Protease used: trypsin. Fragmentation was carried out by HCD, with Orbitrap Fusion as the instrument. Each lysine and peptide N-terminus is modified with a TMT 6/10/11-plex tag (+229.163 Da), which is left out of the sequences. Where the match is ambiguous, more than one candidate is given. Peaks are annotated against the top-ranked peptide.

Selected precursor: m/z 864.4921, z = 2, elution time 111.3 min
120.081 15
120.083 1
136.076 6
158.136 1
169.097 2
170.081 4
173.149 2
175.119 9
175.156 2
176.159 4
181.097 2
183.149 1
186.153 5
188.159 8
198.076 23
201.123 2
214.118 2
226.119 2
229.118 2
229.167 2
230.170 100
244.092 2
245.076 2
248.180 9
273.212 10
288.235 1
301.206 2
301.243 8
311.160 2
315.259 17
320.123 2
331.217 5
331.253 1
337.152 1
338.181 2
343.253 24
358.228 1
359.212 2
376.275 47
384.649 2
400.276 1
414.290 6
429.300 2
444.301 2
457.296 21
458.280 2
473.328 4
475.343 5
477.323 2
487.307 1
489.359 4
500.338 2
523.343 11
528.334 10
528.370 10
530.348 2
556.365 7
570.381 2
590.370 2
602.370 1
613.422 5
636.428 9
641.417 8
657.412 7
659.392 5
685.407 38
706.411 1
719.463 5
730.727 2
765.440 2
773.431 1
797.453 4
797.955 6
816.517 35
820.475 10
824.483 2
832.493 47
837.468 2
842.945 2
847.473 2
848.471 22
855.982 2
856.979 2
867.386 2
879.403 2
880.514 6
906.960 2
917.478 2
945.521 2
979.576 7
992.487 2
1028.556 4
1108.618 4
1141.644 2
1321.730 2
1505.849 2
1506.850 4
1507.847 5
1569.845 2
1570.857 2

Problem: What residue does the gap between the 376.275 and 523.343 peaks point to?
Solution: It works out to 147.068, which fits phenylalanine (F) (residue mass 147.068).

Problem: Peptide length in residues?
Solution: It has 10 residues.

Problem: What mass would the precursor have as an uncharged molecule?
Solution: In daltons, 1726.970, from (m/z − 1.00728) × 2.

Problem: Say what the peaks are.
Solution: imm(F) at 120.08, imm(Y) at 136.08, intact tag at 230.17, a(1) at 315.26, b(1) at 343.25, y(1) at 376.28, a(2) at 429.30, b(2) at 457.30, y(2) at 523.34, a(3) at 528.37, b(3) at 556.37, y(3) at 636.43, a(4) at 657.41, b(4) at 685.41, y(4)-CH4SO at 719.46, y(5)-CH4SO at 816.52, a(5) at 820.48, precursor-CH4SO++ at 832.49, b(5) at 848.47, precursor-NH3++ at 855.98, y(5) at 880.51, b(6) at 945.52, y(6)-CH4SO at 979.58, b(7)-CH4SO at 1028.56, y(7)-CH4SO at 1108.62, b(8)-CH4SO at 1141.64, y(9)-CH4SO at 1321.73

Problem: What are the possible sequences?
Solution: LNVEYPM[+15.9949]LFK (0.99)

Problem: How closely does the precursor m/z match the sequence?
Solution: Error -2.1 ppm vs. calculated m/z 864.4940.

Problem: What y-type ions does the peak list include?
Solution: y1, y2, y3 and y5.